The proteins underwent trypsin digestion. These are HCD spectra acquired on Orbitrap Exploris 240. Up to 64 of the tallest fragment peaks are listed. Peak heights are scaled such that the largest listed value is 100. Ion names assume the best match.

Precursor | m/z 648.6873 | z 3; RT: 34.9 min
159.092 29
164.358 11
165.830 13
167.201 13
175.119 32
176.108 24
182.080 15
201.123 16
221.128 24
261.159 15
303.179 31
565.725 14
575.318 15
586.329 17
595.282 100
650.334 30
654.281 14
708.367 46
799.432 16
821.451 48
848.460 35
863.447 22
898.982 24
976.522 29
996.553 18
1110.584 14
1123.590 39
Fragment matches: {"y1": 175.119, "y2": 303.179, "y4": 595.282, "y5": 708.367, "y6": 821.451, "y13 2+": 848.460, "y14 2+": 898.982, "b7": 863.447, "b8": 976.522, "b9": 1123.590, "a2": 221.128, "internal TV": 201.123, "internal FL": 261.159}
Proposed peptide: FTVDRPFLFLIYEQR (good, 90%)
Mods: none; Calculated mass: 1943.0305 Da; Precursor mass error: +4.9 ppm; Backbone bonds with an ion: 9 of 14; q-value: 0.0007; Order not shown by the fragments: V3-F7, Y12-E13